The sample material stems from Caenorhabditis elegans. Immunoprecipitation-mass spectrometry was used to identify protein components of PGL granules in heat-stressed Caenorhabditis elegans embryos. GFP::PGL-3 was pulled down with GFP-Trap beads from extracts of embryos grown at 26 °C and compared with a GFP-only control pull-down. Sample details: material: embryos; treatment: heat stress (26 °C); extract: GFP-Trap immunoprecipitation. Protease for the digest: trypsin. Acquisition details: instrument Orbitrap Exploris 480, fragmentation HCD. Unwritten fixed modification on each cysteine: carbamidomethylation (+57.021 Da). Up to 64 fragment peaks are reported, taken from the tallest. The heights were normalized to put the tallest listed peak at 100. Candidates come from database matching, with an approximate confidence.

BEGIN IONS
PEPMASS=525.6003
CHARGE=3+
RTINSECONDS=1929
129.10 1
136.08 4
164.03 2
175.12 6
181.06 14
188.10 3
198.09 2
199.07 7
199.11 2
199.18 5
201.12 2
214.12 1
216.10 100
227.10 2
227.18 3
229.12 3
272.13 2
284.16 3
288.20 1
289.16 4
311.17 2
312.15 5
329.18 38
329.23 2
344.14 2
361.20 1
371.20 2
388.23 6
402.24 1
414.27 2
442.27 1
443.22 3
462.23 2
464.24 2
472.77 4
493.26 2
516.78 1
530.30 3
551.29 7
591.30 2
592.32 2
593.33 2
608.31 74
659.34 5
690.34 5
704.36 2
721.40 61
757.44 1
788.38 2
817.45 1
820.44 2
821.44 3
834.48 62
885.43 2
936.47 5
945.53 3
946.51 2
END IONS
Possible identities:
* KDFALDPEEQNLR (prob. 0.90)
Explained intensity: 7%
Cleavages seen: 8 of 12
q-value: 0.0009
Protein's organism: Caenorhabditis elegans
Residues whose order the peaks leave open: K1-A4, L5-D6
Labelled peaks: 175.12 (y1) | 227.10 (b2-NH3) | 288.20 (y2) | 402.24 (y3) | 443.22 (y7++) | 462.23 (b4) | 530.30 (y4) | 659.34 (y5) | 690.34 (b6) | 788.38 (y6) | 885.43 (y7)